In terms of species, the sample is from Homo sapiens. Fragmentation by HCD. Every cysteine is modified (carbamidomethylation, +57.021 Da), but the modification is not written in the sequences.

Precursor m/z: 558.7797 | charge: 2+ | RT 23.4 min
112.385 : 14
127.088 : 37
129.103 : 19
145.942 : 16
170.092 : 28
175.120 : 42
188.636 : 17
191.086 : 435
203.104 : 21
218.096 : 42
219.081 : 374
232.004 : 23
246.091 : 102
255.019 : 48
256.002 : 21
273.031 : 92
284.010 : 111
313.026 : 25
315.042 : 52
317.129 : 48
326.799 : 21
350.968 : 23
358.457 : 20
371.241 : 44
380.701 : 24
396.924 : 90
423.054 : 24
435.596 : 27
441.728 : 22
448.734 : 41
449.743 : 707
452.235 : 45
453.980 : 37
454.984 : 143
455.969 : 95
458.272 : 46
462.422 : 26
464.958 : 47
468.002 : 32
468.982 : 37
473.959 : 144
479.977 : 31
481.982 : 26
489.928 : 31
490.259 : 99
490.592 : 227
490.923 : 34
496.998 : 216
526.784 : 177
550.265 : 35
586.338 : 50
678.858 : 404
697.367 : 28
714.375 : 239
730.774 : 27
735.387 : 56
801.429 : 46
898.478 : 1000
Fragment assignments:
mz,ion
898.478,y8
449.743,y8++
191.086,a2
219.081,b2
586.338,y5
801.429,y7
458.272,y4
371.241,y3
175.120,y1
550.265,parent-NH3++
697.367,y6-NH3
Best hit: M[Oxidation]APSQQSPVR
Estimated confidence: very high, 99%
Lower-ranked matches: nothing close
Formula: C45H77N15O16S; Calculated monoisotopic mass: 1115.5393 Da; Precursor mass error: +4.9 ppm; Matched intensity: 47%; Backbone bonds with an ion: 6 of 9; Organism: Homo sapiens; Precursor neutral mass: 1115.545 Da; Order not fixed by the main ion series: M1-A2, S4-Q5, P8-V9